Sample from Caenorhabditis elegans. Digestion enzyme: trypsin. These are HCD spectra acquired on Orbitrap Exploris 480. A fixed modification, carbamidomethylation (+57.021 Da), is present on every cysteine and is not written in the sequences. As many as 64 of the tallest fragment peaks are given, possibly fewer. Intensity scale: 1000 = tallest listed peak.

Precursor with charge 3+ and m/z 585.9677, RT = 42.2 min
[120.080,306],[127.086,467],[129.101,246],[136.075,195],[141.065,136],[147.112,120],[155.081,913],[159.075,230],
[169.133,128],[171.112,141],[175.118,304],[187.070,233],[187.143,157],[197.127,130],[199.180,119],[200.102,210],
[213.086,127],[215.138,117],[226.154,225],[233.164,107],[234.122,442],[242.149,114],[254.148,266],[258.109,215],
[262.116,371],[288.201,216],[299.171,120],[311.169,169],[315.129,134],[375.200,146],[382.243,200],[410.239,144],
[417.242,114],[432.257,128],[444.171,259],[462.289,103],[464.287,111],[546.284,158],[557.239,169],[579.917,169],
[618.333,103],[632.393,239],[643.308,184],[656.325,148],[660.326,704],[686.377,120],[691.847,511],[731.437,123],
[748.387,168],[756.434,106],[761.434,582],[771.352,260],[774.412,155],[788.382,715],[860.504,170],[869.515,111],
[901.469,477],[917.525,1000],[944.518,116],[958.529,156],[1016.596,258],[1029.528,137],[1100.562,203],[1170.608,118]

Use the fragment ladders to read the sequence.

Precursor neutral mass is 1754.881 Da (m/z 585.9677, charge state 3+).

y-ion series, C-terminus onward, starting at 19.018 (water plus a proton):
y1 175.118: +156.100 = R
y2 288.201: +113.083 = L/I
y3 417.242: +129.041 = E
y4 546.284: +129.042 = E
y5 660.326: +114.042 = N
y6 788.382: +128.056 = Q
y7 901.469: +113.087 = L/I
y8 1029.528: +128.059 = Q
y9 1100.562: +71.034 = A
MH+ minus the last y ion: 655.33 = residues not identified by this step

The b series is read from the N-terminus and starts from a proton (1.007):
b 187.070: +186.063 = a gap, perhaps W, or A + D, or E + G
b 315.129: +128.059 = Q
b 444.171: +129.042 = E
b 656.325: +212.154 = a gap, perhaps L/I + V

Combined: <186.063>QE<212.154>AQLQNEELR. These steps give only the mass of each gap. Any L could be I.

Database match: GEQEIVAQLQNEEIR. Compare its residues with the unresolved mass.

186.063: GE, 186.064 by calculation
212.154: IV, 212.152 by calculation
Total: 1754.880 Da calculated, 1754.881 Da from the precursor.

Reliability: secure, 99%
Assignments: y6 = 788.382, y5 = 660.326, y7 = 901.469, y1 = 175.118, y6-NH3 = 771.352, b4 = 444.171, b2 = 187.070, a2 = 159.075, y2 = 288.201, y9 = 1100.562, y5-NH3 = 643.308, y4 = 546.284, b6 = 656.325, y8 = 1029.528, b3 = 315.129, int VAQ = 299.171, y3 = 417.242